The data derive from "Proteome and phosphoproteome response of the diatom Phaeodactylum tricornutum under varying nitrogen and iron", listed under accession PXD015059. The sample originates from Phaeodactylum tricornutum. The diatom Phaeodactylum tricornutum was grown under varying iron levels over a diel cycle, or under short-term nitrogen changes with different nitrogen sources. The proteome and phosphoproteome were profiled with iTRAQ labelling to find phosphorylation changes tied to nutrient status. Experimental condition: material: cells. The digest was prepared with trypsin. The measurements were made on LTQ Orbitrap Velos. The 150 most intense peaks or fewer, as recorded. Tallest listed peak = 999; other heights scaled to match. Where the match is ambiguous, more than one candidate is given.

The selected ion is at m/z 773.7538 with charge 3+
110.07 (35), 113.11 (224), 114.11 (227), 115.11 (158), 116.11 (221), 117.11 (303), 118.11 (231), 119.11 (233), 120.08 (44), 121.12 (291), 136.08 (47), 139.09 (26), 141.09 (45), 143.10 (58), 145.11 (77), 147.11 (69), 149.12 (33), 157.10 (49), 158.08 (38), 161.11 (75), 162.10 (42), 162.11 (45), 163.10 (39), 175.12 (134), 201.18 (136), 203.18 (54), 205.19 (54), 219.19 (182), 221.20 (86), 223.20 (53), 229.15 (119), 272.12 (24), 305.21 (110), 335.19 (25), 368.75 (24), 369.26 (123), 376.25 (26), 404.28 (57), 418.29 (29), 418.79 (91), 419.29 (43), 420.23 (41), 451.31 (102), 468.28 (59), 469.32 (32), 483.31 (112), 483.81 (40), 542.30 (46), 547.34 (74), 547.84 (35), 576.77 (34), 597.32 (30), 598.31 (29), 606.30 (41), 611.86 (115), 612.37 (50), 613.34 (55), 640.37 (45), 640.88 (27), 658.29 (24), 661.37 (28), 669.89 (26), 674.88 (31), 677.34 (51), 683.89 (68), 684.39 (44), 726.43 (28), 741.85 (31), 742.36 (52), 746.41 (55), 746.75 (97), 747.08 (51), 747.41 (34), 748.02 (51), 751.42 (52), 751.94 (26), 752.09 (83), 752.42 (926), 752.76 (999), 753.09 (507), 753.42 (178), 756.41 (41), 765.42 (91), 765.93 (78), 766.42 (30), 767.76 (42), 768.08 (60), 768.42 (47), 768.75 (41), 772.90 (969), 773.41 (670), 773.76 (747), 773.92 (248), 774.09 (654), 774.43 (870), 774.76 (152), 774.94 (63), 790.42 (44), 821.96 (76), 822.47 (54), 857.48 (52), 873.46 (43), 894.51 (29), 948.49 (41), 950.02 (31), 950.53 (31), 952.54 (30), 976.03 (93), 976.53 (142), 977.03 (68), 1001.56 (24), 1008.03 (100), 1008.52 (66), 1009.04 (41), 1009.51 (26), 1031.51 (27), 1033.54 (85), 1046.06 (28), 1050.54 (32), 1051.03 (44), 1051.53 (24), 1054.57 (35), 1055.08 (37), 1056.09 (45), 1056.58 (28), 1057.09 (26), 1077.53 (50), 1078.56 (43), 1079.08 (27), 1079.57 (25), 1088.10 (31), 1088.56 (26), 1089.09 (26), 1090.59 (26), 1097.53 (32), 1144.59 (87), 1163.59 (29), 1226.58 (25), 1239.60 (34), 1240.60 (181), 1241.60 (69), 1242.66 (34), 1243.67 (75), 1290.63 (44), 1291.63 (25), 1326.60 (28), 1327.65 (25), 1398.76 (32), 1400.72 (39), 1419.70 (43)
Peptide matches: {"[+304.2054]-K[+304.2054]VEQEGSYLAGQVM[+15.9949]R": 0.99}
Elemental formula: C86[13C]14H167N27[15N]2O31S | Monoisotopic mass: 2318.2514 Da | Organism: Phaeodactylum tricornutum | Precursor neutral mass: 2318.240 Da | Residues the ladder does not order: G11-Q12, V13-M14
Explained peaks:
- reporter, 113.11
- reporter, 114.11
- reporter, 115.11
- reporter, 116.11
- reporter, 117.11
- reporter, 118.11
- reporter, 119.11
- reporter, 121.12
- imm Y, 136.08
- y1, 175.12
- tag ion, 305.21
- b1^2, 369.26
- b2^2, 418.79
- b2^2 isotope, 419.29
- b3^2, 483.31
- b3^2 isotope, 483.81
- y5-CH4SO, 542.30
- b4^2, 547.34
- b4^2 isotope, 547.84
- y5, 606.30
- b5^2, 611.86
- b5^2 isotope, 612.37
- y6-CH4SO, 613.34
- b6^2, 640.37
- b6^2 isotope, 640.88
- b7-H2O^2, 674.88
- y6, 677.34
- b7^2, 683.89
- b7^2 isotope, 684.39
- precursor-CH4SO^3, 752.42
- precursor-CH4SO^3 isotope, 752.76
- precursor-CH4SO^3 2nd isotope, 753.09
- precursor-CH4SO^3 3rd isotope, 753.42
- b8-H2O^2, 756.41
- b8^2, 765.42
- b8^2 isotope, 765.93
- precursor-H2O^3, 767.76
- precursor-NH3^3, 768.08
- precursor^3, 773.76
- precursor^3 isotope, 774.09
- y7, 790.42
- b9^2, 821.96
- b9^2 isotope, 822.47
- b10^2, 857.48
- b12^2, 950.02
- b12^2 isotope, 950.53
- y10-CH4SO, 1033.54
- y10, 1097.53
- y11, 1226.58
- y12-CH4SO, 1290.63
- y12-CH4SO isotope, 1291.63